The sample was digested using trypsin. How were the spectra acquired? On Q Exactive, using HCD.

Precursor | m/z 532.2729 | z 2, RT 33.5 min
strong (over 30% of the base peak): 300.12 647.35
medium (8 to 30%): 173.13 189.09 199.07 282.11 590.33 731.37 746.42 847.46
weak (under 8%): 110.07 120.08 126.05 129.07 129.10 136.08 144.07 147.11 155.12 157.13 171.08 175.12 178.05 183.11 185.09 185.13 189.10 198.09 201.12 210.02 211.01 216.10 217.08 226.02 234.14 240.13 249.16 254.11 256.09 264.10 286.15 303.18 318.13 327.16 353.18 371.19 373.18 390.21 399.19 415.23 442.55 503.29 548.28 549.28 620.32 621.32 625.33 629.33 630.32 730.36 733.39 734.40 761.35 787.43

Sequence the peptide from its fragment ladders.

From precursor m/z 532.2729 and charge 2+, the neutral mass comes to 1062.531 Da.

y-ion series, C-terminus onward, starting at 19.018 (water plus a proton):
y1 175.12: +156.10 = R
y2 303.18: +128.06 = Q
y3 390.21: +87.03 = S
y4 503.29: +113.08 = L/I
y5 590.33: +87.04 = S
y6 647.35: +57.02 = G
y7 746.42: +99.07 = V
y8 847.46: +101.04 = T
Intact peptide (MH+) less the final y ion: 216.08 = a gap that fits D + T, or E + S (order open)

Beginning at a proton (1.007), read the b ions from the N-terminus:
b2 217.08: +216.07 = a gap that fits D + T, or E + S (order open)
b3 318.13: +101.05 = T

The steps fix <216.07>TVGSLSQR, where a mass stands for residues that they leave open. L is written for L/I.

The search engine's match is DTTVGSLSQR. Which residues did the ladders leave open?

Gap 216.07 -> DT (216.075)
The whole peptide comes to 1062.531 Da, against 1062.531 measured.

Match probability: 0.99
Annotation: y1 +R = 175.12, y2 +Q = 303.18, y3 +S = 390.21, y4 +L = 503.29, y5 +S = 590.33, y6 +G = 647.35, y7 +V = 746.42, y8 +T = 847.46, b2 +DT = 217.08, b3 +T = 318.13, y2-NH3 = 286.15, y3-NH3 = 373.18, y6-H2O = 629.33, y6-NH3 = 630.32, y8-H2O++ = 415.23, b2-H2O = 199.07, b3-H2O = 300.12, b4-H2O = 399.19, a2 = 189.09, int. TV-CO = 173.13, int. TV-H2O = 183.11, int. SQ-H2O = 198.09, int. TV = 201.12, int. SQ = 216.10